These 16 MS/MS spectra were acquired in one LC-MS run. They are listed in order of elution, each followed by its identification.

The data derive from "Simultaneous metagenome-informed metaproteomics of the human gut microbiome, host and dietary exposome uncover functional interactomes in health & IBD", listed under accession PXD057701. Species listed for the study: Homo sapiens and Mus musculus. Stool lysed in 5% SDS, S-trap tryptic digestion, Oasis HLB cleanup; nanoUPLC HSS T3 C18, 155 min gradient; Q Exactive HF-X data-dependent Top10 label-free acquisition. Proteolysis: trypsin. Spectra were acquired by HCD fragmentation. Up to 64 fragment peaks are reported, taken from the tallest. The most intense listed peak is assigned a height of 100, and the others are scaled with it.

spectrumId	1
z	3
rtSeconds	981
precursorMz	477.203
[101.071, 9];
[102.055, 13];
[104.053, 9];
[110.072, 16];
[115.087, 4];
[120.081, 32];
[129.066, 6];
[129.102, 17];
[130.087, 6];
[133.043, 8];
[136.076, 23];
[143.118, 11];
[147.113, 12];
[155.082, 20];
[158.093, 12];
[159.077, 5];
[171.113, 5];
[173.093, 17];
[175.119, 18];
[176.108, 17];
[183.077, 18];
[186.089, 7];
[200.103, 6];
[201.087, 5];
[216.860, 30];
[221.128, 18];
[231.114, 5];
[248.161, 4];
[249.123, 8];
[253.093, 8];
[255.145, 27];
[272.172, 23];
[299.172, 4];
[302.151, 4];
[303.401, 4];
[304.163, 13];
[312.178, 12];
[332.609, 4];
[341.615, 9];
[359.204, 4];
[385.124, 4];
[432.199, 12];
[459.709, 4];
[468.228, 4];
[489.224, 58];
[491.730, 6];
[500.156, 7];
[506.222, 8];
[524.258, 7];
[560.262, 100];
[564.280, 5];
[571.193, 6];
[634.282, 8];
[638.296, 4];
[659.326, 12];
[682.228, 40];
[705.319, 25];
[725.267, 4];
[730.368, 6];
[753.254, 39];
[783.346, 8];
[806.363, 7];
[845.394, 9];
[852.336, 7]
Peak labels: y1 +R (175.119); y2 +P (272.172); y3 +C(+57.02) (432.199); y4 +G (489.224); y5 +A (560.262); y6 +V (659.326); y7 +A (730.368); y8 +D (845.394); y9²⁺ +H (491.730); b2 +EA (201.087); y1-NH3 (158.093); y2-NH3 (255.145); b2-H2O (183.077); b6-H2O (682.228); b6-H2O²⁺ (341.615); b8-H2O (852.336); a1 (102.055); a2 (173.093); int. AG-CO (101.071); int. AG (129.066); int. AV-CO (143.118); int. AS (159.077); int. AV (171.113); int. HD (253.093); int. AVAG (299.172); int. SC(+57.02)HD (500.156); immonium H (110.072); immonium C(cam) (133.043)
Top candidate: EASC(+57.02)HDAVAGC(+57.02)PR
Reliability: very strong
Elemental formula: C55H88N20O21S2; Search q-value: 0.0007; Order taken from the database: E1-A2, S3-C4

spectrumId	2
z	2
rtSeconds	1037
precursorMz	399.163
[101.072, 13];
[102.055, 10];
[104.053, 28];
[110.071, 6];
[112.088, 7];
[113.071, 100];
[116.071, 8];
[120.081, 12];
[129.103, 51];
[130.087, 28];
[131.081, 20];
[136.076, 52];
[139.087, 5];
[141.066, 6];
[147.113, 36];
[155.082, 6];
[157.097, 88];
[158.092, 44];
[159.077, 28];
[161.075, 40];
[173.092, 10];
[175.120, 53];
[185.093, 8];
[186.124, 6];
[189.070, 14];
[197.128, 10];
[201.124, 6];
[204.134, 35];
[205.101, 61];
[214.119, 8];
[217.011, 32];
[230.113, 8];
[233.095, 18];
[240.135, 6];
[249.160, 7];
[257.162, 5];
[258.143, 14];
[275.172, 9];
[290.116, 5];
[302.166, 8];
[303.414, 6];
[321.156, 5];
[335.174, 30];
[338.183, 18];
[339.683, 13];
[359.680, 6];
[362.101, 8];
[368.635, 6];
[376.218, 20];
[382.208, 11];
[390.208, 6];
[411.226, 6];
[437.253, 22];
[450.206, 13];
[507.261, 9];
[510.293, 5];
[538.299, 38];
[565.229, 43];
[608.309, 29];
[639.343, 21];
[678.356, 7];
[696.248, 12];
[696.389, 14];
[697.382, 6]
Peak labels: y1 +K (147.113); y2 +G (204.134); y3 +M (335.174); y4 +D (450.206); y5 +D (565.229); b2 +TM (233.095); y1-H2O (129.103); y1-NH3 (130.087); y2-H2O (186.124); a2 (205.101); int. MDD (362.101); immonium M (104.053)
Top candidate: TMDDMGK
Reliability: very strong
Elemental formula: C30H52N8O13S2; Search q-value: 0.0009; Order taken from the database: T1-M2

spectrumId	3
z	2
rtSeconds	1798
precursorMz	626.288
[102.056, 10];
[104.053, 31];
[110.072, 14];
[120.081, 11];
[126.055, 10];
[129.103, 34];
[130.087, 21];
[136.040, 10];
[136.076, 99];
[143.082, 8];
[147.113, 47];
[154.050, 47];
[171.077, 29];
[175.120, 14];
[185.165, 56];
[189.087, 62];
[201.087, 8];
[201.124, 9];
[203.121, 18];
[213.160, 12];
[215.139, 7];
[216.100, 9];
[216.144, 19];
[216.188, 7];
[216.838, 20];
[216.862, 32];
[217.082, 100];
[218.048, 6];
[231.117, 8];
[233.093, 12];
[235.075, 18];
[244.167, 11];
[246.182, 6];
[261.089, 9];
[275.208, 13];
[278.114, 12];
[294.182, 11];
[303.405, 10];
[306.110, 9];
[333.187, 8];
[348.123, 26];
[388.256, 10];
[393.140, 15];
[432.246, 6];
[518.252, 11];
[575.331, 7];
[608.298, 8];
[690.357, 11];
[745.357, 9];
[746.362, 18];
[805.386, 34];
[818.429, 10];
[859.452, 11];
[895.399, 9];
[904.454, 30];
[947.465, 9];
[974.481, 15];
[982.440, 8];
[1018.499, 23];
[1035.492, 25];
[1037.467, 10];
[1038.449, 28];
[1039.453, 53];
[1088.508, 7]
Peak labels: y1 +K (147.113); y2 +K (275.208); y4 +NW (575.331); y5 +D (690.357); y6 +D (805.386); y7 +V (904.454); y8 +M (1035.492); y8²⁺ (518.252); b2 +SE (217.082); b3 +M (348.123); y1-H2O (129.103); y1-NH3 (130.087); a2 (189.087); immonium E (102.056); immonium M (104.053)
Top candidate: SEMVDDNWKK
Reliability: very strong
Elemental formula: C53H82N14O19S; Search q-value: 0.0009; Order taken from the database: S1-E2, N7-W8

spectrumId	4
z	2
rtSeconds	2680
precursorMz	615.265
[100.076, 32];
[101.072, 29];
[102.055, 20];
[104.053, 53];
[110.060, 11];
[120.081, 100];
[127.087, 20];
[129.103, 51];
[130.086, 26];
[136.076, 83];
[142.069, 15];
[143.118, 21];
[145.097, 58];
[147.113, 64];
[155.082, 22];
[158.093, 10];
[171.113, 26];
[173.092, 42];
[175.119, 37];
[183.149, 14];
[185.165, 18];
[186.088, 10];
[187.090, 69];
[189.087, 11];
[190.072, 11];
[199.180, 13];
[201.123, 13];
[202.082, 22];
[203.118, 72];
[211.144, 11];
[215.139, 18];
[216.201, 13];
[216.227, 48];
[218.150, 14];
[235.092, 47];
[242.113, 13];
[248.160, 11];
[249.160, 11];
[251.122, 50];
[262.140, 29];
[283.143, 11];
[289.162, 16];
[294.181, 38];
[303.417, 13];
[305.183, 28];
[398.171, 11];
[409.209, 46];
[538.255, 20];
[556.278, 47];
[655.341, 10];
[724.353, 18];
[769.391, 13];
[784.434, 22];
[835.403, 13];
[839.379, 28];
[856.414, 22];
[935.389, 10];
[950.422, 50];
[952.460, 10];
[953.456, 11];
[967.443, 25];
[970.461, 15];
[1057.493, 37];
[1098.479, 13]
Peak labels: y1 +K (147.113); y2 +F (294.181); y3 +D (409.209); y4 +E (538.255); y6 +SV (724.353); y7 +D (839.379); y8 +Q (967.443); y9 +M (1098.479); y1-H2O (129.103); y1-NH3 (130.086); a2 (235.092); immonium Q (101.072); immonium E (102.055); immonium M (104.053); immonium F (120.081)
Top candidate: MMQDSVEDFK
Reliability: very strong
Elemental formula: C51H80N12O19S2; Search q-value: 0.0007; Order taken from the database: S5-V6

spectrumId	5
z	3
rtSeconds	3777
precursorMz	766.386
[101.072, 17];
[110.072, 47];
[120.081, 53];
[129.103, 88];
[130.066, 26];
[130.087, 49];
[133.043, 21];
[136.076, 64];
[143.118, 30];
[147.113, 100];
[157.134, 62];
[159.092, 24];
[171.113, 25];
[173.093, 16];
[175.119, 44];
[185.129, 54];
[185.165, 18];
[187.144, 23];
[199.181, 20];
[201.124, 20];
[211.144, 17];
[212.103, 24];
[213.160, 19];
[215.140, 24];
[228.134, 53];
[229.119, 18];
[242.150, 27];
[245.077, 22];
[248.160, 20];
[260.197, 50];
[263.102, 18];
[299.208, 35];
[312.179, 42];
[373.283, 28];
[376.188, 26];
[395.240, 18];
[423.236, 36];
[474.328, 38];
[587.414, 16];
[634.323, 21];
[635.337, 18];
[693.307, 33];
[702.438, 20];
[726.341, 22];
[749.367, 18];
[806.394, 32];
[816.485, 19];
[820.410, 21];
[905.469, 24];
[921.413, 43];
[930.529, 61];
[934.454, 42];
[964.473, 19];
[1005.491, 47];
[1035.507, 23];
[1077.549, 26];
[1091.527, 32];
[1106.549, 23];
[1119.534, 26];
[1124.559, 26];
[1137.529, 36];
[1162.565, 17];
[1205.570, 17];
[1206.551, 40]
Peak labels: y1 +K (147.113); y2 +L (260.197); y3 +L (373.283); y3²⁺ (187.144); y4 +T (474.328); y5 +L (587.414); y6 +D (702.438); y7 +N (816.485); y8 +N (930.529); b2 +AI (185.129); b4 +TH (423.236); b7 +PNW (820.410); b8 +N (934.454); b9 +A (1005.491); b10 +N (1119.534); y1-H2O (129.103); y1-NH3 (130.087); a2 (157.134); a4 (395.240); immonium H (110.072); immonium W (159.092)
Top candidate: AITHPNWNANTM(+15.99)NNDLTLLK
Reliability: very strong
Elemental formula: C99H157N29O32S; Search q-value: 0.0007; Order taken from the database: A1-I2, T3-H4, P5-W7, T11-M12

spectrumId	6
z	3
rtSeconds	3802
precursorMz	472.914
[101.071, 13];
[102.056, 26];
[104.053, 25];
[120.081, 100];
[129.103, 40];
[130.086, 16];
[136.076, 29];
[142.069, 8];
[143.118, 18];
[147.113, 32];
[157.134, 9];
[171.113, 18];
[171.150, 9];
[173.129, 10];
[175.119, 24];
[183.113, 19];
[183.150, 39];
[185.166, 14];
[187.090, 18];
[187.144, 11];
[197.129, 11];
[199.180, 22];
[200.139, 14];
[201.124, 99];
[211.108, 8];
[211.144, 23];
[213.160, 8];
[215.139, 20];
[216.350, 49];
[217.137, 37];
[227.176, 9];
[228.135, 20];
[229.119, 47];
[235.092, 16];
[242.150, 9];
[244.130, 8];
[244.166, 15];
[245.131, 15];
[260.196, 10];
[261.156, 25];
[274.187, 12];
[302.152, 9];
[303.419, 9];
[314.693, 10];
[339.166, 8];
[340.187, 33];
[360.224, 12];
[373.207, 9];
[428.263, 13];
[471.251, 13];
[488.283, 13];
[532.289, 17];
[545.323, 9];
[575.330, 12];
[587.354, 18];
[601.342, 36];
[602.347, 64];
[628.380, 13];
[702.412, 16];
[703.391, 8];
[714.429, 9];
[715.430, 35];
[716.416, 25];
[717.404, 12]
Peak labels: y1 +K (147.113); y2 +N (261.156); y3 +V (360.224); y4 +Q (488.283); y5 +V (587.354); y1-H2O (129.103); y1-NH3 (130.086); y2-NH3 (244.130); a2 (235.092); immonium Q (101.071); immonium E (102.056); immonium M (104.053)
Top candidate: MMPIEVEVQVNK
Reliability: strong
Elemental formula: C61H105N15O19S2; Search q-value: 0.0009; Order taken from the database: M1-E7

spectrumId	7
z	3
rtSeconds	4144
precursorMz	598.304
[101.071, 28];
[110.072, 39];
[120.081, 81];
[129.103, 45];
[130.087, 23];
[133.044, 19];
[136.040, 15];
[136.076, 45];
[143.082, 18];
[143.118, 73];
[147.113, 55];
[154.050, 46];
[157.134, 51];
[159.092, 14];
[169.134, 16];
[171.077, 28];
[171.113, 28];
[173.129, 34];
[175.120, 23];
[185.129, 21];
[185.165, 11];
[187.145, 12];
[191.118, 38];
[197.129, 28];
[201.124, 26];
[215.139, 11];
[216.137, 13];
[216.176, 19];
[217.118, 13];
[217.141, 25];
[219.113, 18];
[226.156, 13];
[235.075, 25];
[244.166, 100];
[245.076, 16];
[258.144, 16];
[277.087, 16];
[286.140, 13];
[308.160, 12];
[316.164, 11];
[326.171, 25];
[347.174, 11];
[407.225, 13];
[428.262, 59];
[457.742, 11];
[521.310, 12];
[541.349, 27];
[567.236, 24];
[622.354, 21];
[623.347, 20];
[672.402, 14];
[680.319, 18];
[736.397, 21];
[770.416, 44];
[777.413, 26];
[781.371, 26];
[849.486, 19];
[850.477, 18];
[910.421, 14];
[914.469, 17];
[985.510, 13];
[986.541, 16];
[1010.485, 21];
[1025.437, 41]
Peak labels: y1 +K (147.113); y5 (623.347); y7 +GP (777.413); y8 +H (914.469); y8²⁺ (457.742); y9 +A (985.510); b2 +SM(+15.99) (235.075); y1-H2O (129.103); y1-NH3 (130.087); y2-H2O (258.144); b2-CH4SO (171.077); immonium H (110.072); immonium F (120.081)
Top candidate: SM(+15.99)EAIFLAHGPSFIEK
Reliability: strong
Elemental formula: C82H125N19O24S; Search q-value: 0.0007; Order taken from the database: S1-M2, E3-L7, G10-P11, S12-E15
Another precursor seems to contribute: AFQINTFNLK, 2+, precursor 598.33. Ions: b2 (219.113); b3 (347.174); y4 (521.310); y5 (622.354); y6 (736.397); y7 (849.486)

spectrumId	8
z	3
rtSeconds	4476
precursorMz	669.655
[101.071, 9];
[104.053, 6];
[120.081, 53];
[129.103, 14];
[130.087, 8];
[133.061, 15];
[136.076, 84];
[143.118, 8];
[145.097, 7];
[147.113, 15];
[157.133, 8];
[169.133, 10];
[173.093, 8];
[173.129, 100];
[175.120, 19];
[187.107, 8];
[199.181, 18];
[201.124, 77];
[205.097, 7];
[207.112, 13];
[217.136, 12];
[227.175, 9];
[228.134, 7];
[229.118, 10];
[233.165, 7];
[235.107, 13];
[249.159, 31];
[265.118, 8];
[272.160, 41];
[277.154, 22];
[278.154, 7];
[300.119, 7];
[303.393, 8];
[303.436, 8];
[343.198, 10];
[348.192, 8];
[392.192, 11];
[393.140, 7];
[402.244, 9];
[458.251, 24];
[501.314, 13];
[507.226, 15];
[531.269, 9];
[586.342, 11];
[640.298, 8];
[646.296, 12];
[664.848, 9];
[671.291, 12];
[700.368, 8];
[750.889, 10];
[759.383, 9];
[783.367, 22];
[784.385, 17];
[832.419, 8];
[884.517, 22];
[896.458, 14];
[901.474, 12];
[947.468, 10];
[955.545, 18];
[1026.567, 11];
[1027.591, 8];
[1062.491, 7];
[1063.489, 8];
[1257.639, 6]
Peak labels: y1 +K (147.113); y2 +M (278.154); y3 +N (392.192); y4 +D (507.226); y6 +LY (783.367); y7 +L (896.458); b2 +LY (277.154); b3 +A (348.192); b5 +YE (640.298); y1-H2O (129.103); y1-NH3 (130.087); a2 (249.159); int. PSD (300.119); int. YDN (393.140); immonium M (104.053); immonium Y (136.076)
Top candidate: LYAYEPSDTALLYDNMK
Reliability: very strong
Elemental formula: C91H135N19O30S; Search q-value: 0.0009; Order taken from the database: L1-Y2, Y4-E5, P6-A10, L12-Y13

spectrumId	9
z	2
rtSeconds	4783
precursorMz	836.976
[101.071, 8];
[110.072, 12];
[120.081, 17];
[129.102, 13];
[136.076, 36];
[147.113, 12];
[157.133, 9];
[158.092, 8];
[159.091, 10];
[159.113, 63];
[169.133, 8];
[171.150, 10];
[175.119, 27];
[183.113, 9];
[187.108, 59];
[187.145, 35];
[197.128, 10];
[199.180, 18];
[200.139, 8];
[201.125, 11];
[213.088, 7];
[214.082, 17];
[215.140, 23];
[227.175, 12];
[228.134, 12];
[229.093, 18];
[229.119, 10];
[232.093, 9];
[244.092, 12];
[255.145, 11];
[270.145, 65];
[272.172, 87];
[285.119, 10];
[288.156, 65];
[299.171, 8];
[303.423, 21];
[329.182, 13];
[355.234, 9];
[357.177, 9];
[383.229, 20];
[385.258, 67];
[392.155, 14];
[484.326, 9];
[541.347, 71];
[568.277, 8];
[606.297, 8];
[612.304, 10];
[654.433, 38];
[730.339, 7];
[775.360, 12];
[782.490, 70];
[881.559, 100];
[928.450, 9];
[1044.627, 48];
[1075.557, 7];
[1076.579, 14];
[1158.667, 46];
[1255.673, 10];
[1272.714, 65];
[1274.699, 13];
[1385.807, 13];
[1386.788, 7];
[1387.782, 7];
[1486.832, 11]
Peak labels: y1 +R (175.119); y2 +P (272.172); y3 +L (385.258); y4 +V (484.326); y5 +G (541.347); y6 +L (654.433); y7 +Q (782.490); y8 +V (881.559); y9 +Y (1044.627); y10 +N (1158.667); y11 +N (1272.714); y12 +L (1385.807); y13 +T (1486.832); b2 +SV (187.108); b3 +T (288.156); y1-NH3 (158.092); y2-NH3 (255.145); y11-NH3 (1255.673); b3-H2O (270.145); b4-H2O (383.229); b6-NH3 (612.304); b7-NH3 (775.360); a2 (159.113); int. VT-H2O (183.113); int. TL-CO (187.145); int. TL-H2O (197.128); int. LN-CO (200.139); int. VT (201.125); int. TL (215.140); int. LN (228.134); int. NN (229.093); int. QLG (299.171); int. TLN (329.182); int. NNY (392.155); immonium Q (101.071); immonium Y (136.076)
Top candidate: SVTLNNYVQLGVLPR
Reliability: very strong
Elemental formula: C75H125N21O22; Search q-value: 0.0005; Order taken from the database: S1-V2

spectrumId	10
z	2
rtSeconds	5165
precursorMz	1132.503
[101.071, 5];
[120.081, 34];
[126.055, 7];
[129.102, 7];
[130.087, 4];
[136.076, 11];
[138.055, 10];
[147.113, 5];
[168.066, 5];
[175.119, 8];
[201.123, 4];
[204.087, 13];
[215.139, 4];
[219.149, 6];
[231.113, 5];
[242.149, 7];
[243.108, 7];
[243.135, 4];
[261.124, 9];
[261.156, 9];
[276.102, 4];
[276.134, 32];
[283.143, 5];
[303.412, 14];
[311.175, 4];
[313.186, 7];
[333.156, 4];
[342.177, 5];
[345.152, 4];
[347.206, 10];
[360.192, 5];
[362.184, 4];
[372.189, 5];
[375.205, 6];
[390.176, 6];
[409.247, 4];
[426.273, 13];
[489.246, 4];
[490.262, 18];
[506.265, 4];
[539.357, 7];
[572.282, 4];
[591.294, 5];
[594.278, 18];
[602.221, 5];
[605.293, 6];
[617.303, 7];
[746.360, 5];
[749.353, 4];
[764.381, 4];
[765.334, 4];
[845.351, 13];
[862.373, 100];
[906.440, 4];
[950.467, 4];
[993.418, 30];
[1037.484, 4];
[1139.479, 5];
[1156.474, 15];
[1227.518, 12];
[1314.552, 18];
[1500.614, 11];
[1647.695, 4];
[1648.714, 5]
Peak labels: y1 +K (147.113); y2 +N (261.156); y4 +TQ (490.262); y5 +D (605.293); y6 +C(+57.02) (765.334); y7 +P (862.373); y8 +M (993.418); y9 +Y (1156.474); y10 +A (1227.518); y11 +S (1314.552); y12 +W (1500.614); y13 +F (1647.695); b3 +AGF (276.134); b4 +V (375.205); b6 +GG (489.246); b7 +Q (617.303); b8 +F (764.381); b9 +W (950.467); b10 +S (1037.484); y1-H2O (129.102); y1-NH3 (130.087); y3-NH3 (372.189); y7-NH3 (845.351); b8-H2O (746.360); a2 (101.071); a4 (347.206); int. QN (243.108); int. GQF (333.156); int. VGGQ (342.177); int. GGQF (390.176); int. PC(+57.02)DTQ (602.221); immonium F (120.081); immonium Y (136.076)
Top candidate: AGFVGGQFWSAYMPC(+57.02)DTQNK
Reliability: very strong
Elemental formula: C101H142N26O30S2; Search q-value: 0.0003; Order taken from the database: A1-F3, T17-Q18

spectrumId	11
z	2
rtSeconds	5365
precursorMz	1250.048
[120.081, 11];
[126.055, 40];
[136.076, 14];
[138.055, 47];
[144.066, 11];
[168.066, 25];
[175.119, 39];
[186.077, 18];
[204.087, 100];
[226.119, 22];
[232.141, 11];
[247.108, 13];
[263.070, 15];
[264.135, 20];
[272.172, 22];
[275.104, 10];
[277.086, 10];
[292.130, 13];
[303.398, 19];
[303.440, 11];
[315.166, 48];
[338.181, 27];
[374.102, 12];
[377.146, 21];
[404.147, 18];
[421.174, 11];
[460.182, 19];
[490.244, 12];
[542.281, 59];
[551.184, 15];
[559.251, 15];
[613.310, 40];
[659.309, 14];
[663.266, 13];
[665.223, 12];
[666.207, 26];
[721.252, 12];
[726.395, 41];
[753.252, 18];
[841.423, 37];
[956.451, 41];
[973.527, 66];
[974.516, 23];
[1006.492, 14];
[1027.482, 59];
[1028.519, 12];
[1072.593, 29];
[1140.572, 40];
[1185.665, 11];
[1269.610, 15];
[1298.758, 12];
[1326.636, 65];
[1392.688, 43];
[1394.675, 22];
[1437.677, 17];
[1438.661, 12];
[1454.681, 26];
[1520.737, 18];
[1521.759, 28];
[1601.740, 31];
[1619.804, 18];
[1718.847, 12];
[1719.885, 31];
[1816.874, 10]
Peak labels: y1 +R (175.119); y2 +Y (338.181); y5 +AGF (613.310); y6 +L (726.395); y7 +D (841.423); y8 +D (956.451); y9 +A (1027.482); y10 +L (1140.572); y11 +E (1269.610); y12 +G (1326.636); y13 +Q (1454.681); y16 +SQF (1816.874); b2 +QY (292.130); b3 +E (421.174); y13-NH3 (1437.677); b2-NH3 (275.104); b3-NH3 (404.147); b4-NH3 (551.184); b5-H2O (665.223); b5-NH3 (666.207); a2 (264.135); int. M(+15.99)D (263.070); int. EM(+15.99) (277.086); immonium F (120.081); immonium Y (136.076)
Top candidate: QYEM(+15.99)DSQFQGELADDLAGFYR
Reliability: very strong
Elemental formula: C109H155N27O39S; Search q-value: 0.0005; Order taken from the database: Q1-Y2, M4-D5, S6-F8, A17-F19

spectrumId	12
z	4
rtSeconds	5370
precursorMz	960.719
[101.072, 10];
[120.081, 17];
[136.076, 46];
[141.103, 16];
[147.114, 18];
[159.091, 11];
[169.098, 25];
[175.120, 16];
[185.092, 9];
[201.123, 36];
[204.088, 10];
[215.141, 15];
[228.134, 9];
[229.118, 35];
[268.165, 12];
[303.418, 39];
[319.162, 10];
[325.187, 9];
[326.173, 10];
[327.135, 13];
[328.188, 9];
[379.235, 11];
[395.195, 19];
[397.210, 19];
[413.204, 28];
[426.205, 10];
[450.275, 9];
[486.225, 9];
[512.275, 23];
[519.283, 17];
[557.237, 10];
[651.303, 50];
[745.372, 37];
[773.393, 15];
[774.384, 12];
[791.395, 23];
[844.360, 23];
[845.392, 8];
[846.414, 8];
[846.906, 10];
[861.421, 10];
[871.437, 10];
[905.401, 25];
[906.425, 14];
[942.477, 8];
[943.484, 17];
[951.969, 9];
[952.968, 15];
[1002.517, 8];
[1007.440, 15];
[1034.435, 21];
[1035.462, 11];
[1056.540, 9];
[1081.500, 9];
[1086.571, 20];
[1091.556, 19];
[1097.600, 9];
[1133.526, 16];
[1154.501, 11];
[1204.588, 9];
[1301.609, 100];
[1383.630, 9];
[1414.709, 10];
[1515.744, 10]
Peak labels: y1 +K (147.114); y5 (519.283); y7 +PE (745.372); y8 +C(+57.02) (905.401); y9 +E (1034.435); y10 +V (1133.526); y12 +PA (1301.609); y12²⁺ (651.303); y13 +L (1414.709); y14 +T (1515.744); b2 +DI (229.118); b7 (791.395); b10 +PPA (1056.540); y20-NH3²⁺ (1081.500); y27-H2O²⁺ (1383.630); b4-H2O (413.204); b5-H2O (512.275); b7-H2O (773.393); a2 (201.123); int. PA-CO (141.103); int. PA (169.098); int. IT (215.141); int. PAV (268.165); int. PPAL (379.235); int. PAVE (397.210); int. PPALA (450.275); int. PAVEC(+57.02) (557.237); immonium Q (101.072); immonium F (120.081); immonium Y (136.076)
Top candidate: DITTVNFPPALASGGGYTM(+15.99)SSQLTLPAVEC(+57.02)PEGESVK
Reliability: strong
Elemental formula: C166H263N41O59S2; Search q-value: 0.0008; Order taken from the database: D1-I2, T3-F7, P8-A10, L11-L23, P26-A27, P31-E32, G33-V36

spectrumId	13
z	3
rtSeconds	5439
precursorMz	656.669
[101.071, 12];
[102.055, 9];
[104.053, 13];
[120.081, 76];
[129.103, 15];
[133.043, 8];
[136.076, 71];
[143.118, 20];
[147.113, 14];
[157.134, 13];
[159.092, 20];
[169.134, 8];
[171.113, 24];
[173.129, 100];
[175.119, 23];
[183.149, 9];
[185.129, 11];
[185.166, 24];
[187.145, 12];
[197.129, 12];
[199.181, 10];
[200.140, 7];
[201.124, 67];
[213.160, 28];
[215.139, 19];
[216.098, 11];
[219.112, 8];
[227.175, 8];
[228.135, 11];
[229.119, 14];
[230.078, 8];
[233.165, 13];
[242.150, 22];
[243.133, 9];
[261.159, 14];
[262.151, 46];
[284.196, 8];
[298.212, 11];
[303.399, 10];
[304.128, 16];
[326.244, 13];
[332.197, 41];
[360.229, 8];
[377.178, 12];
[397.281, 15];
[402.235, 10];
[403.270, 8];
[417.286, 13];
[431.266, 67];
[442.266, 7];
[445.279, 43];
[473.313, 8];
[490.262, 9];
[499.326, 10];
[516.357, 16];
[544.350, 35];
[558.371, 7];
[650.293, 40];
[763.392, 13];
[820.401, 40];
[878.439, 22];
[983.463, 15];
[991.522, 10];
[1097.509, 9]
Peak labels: y1 +R (175.119); y2 +S (262.151); y3 +D (377.178); y4 +L (490.262); y5 +C(+57.02) (650.293); y7 +GI (820.401); y8 +Y (983.463); y9 +N (1097.509); b2 +SI (201.124); b5 +IGA (442.266); a2 (173.129); int. IGA (242.150); int. IIG (284.196); immonium C(cam) (133.043); immonium Y (136.076)
Top candidate: SIIGAITNTNYGIC(+57.02)LDSR
Reliability: very strong
Elemental formula: C83H138N24O29S; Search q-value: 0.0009; Order taken from the database: S1-I2, I3-A5, I6-T9, G12-I13

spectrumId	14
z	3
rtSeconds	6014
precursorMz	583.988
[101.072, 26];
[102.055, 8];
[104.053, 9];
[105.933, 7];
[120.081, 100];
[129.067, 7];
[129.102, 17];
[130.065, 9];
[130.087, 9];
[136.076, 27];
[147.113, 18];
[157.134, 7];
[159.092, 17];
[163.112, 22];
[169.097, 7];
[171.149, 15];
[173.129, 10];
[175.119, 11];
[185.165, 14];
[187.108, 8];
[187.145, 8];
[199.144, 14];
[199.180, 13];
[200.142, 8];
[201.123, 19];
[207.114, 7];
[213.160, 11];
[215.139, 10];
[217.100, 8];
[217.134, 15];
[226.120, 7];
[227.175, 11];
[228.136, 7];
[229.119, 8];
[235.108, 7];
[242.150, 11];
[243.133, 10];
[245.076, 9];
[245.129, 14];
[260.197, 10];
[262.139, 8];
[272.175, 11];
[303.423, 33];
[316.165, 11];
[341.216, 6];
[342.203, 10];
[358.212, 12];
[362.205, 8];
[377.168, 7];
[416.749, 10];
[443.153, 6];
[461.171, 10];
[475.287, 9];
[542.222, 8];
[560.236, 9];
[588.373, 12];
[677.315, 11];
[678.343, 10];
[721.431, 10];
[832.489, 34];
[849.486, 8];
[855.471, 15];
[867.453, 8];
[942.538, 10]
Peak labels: y1 +K (147.113); y3 +NT (362.205); y4 +L (475.287); y5 +L (588.373); y7 +PF (832.489); y7²⁺ (416.749); b2 +ED (245.076); b6 (677.315); y1-H2O (129.102); y1-NH3 (130.087); y8-H2O (942.538); b4-H2O (461.171); b5-H2O (560.236); a1 (102.055); int. VLQ (341.216); int. PFL (358.212); immonium Q (101.072); immonium F (120.081)
Top candidate: EDFSVVLQPFLLNTK
Reliability: very strong
Elemental formula: C82H128N18O24; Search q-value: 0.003; Order taken from the database: E1-D2, F3-V6, L7-Q8, P9-F10, N13-T14

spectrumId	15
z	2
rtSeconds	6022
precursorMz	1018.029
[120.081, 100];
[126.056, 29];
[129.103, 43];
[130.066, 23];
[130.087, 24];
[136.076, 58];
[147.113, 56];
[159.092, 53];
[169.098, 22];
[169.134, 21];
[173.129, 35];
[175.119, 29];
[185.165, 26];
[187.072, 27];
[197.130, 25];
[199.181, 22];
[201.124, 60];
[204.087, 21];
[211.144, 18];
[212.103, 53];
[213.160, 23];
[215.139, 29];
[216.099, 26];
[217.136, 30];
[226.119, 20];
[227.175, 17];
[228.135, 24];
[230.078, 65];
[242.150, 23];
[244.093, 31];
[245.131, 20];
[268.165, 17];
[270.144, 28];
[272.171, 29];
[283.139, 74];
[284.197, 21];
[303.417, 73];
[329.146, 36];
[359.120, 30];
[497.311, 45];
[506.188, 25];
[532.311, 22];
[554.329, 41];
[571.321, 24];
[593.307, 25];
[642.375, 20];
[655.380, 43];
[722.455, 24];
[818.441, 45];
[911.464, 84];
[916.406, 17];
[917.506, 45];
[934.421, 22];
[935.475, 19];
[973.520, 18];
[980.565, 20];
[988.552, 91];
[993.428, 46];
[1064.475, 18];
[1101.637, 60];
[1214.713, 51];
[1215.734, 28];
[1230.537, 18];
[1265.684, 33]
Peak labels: y1 +K (147.113); y5 (497.311); y6 +G (554.329); y7 +T (655.380); y8 +Y (818.441); y9 +V (917.506); y10 +A (988.552); y11 +L (1101.637); y12 +L (1214.713); b3 +DGG (230.078); b4 +E (359.120); b5 +F (506.188); b9 (934.421); y1-H2O (129.103); y1-NH3 (130.087); b9-H2O (916.406); int. GPG (212.103); int. GGE (244.093); int. LAV (284.197); immonium F (120.081); immonium Y (136.076)
Top candidate: DGGEFDSLLLAVYTGPGPVK
Reliability: very strong
Elemental formula: C93H143N21O30; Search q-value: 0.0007; Order taken from the database: D1-G3, D6-L8, P16-V19

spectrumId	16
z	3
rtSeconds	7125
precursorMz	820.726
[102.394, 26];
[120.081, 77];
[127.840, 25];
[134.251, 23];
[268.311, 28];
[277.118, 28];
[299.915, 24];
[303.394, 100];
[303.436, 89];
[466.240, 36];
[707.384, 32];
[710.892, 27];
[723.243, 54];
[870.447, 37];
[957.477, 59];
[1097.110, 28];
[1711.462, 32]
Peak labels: y4 (466.240); y6 +LQ (707.384); y7 +Y (870.447); y8 +S (957.477); b2 +FE (277.118); immonium F (120.081)
Top candidate: FESFFLSSTEAQQSYLQGFSR as its M+1 isotope
Reliability: strong
Elemental formula: C112H159N27O36; Order taken from the database: F1-E2, S3-Q13, L16-Q17, G18-R21